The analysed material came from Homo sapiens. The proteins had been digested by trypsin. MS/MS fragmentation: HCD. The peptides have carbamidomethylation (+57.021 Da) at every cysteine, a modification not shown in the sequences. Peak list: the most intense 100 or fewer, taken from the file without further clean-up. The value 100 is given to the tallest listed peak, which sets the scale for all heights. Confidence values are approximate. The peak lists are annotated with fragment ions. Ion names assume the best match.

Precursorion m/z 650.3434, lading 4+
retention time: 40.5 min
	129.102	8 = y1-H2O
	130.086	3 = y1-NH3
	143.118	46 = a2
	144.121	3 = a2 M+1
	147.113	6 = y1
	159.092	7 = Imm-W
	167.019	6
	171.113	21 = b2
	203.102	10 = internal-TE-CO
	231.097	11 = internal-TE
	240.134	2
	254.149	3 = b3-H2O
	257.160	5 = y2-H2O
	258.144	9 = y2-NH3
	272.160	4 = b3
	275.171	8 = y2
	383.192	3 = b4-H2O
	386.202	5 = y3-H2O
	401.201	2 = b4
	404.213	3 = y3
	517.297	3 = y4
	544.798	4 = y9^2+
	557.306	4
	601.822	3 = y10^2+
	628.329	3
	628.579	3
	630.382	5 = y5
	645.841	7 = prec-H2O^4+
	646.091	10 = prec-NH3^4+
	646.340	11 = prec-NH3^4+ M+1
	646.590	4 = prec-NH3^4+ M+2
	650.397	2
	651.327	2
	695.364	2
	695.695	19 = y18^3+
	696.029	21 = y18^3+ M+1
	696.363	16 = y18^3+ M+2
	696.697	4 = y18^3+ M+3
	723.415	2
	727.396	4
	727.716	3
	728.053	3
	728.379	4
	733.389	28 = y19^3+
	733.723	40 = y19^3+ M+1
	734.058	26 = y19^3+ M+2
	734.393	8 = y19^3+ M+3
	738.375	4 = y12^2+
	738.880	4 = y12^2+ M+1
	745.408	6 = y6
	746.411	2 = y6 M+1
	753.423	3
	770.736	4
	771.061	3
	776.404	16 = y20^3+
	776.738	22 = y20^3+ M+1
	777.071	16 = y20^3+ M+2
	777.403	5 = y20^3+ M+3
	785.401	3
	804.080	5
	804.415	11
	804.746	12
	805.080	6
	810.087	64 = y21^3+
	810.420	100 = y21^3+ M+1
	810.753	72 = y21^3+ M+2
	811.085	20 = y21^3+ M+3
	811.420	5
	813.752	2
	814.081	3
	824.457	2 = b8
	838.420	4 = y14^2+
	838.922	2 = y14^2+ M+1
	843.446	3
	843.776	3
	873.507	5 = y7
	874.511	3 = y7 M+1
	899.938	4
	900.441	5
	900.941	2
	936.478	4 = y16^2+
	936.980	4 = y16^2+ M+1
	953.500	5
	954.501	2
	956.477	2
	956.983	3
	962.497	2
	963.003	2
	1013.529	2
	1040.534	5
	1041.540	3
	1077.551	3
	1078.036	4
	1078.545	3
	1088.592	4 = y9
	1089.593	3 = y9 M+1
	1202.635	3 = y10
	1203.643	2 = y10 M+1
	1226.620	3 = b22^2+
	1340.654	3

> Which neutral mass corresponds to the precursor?
2597.344 Da, the result of (m/z minus 1.00728) times 4.

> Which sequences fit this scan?
* AVTELGRPVAESWNSQKDLLEQK	firm

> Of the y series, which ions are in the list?
y1, y2, y3, y4, y5, y6, y7, y9, y10, y12, y14, y16, y18, y19, y20 and y21.

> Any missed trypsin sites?
Cleavage was missed after K17, for a total of 1.

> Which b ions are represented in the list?
b2, b3, b4, b8 and b22.